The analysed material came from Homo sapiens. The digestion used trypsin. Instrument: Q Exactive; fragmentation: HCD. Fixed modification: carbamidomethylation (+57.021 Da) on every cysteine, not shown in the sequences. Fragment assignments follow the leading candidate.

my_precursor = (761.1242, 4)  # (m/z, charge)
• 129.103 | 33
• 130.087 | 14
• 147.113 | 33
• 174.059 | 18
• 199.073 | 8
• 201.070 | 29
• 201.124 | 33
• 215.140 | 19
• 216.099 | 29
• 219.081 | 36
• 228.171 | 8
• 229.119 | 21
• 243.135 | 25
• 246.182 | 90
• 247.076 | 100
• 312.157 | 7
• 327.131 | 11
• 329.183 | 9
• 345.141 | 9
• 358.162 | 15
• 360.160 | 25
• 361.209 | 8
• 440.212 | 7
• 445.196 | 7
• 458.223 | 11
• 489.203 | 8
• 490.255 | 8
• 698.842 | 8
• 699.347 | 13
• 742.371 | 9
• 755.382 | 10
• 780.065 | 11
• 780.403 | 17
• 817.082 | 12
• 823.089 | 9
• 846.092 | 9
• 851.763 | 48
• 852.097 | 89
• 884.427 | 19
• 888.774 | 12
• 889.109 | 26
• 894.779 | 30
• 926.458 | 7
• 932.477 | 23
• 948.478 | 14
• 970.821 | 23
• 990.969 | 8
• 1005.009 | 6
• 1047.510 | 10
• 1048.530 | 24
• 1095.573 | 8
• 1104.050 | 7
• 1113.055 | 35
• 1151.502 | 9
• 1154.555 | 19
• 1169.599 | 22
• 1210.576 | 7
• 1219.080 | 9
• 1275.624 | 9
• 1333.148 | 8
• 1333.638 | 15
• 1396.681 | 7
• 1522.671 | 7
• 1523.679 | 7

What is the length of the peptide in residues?
26 residues in total.

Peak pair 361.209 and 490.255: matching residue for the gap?
It works out to 129.046, which fits glutamate (E) (residue mass 129.043).

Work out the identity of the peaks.
  147.11 y1+
  246.18 y2+
  361.21 y3+
  490.26 y4+
  1396.68 y12+
  698.84 y12++
  755.38 y13++
  884.43 y15++
  948.48 y16++
  1005.01 y17++
  1048.53 y18++
  1113.06 y19++
  742.37 y19+++
  1169.60 y20++
  780.07 y20+++
  851.76 y22+++
  894.78 y23+++
  932.48 y24+++
  970.82 y25+++
  247.08 b2+
  360.16 b3+
  489.20 b4+
  129.10 y1-H2O+
  130.09 y1-NH3+
  228.17 y2-H2O+
  1104.05 y19-H2O++
  1333.15 y23-NH3++
  219.08 a2+
  201.12 internal SL
  215.14 internal LE-CO
  216.10 internal SQ
  229.12 internal DL
  243.14 internal LE
  327.13 internal ESQ-H2O
  329.18 internal SQI
  345.14 internal ESQ
  358.16 internal DLE
  445.20 internal DLES
  458.22 internal LESQ
  699.35 y12++ M+1
  780.40 y20+++ M+1
  852.10 y22+++ M+1

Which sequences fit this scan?
* MDLESQIESLKEELGSLSRNYEEDVK | 99%

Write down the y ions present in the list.
y1, y2, y3, y4, y12, y13, y15, y16, y17, y18, y19, y20, y22, y23, y24 and y25.